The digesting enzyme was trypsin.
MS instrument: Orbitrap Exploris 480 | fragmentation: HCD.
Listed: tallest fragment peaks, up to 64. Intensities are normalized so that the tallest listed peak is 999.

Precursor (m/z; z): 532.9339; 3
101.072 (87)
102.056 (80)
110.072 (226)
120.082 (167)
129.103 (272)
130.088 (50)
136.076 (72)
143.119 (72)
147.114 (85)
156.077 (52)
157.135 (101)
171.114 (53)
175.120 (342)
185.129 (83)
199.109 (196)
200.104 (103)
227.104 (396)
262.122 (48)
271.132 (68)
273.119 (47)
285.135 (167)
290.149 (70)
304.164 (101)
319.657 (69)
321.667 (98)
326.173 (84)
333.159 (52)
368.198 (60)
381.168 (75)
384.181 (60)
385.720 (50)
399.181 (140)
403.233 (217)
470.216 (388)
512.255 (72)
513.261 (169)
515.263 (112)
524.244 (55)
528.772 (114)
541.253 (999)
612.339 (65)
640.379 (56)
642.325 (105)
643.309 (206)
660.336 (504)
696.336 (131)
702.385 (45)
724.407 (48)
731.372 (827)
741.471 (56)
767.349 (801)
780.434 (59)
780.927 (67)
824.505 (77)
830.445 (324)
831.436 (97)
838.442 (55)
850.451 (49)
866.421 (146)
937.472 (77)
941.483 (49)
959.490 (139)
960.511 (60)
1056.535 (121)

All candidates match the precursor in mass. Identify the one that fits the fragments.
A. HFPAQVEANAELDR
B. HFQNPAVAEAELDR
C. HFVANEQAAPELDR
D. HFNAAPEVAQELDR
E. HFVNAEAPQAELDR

D, namely HFNAAPEVAQELDR. Matches among the b and y ions: 4 for A, 4 for B, 4 for C, 18 for D and 6 for E.

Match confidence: secure
Assigned peaks: imm. Q at 101.07, imm. E at 102.06, imm. H at 110.07, imm. F at 120.08, internal VA-CO at 143.12, internal VA at 171.11, y1 at 175.12, internal PE-CO at 199.11, internal AQ at 200.10, internal PE at 227.10, b5-H2O(2+) at 262.12, b5(2+) at 271.13, y2-NH3 at 273.12, b2 at 285.14, y2 at 290.15, b6(2+) at 319.66, y5-H2O(2+) at 321.67, internal PEV at 326.17, internal FNA at 333.16, b3-H2O at 381.17, b7(2+) at 384.18, b3 at 399.18, y3 at 403.23, b4 at 470.22, a5 at 513.26, y9(2+) at 528.77, b5 at 541.25, y5-H2O at 642.33, y5-NH3 at 643.31, y5 at 660.34, y6 at 731.37, b7 at 767.35, y7 at 830.45, b8 at 866.42, b9 at 937.47, y8-H2O at 941.48, y8 at 959.49, y9 at 1056.54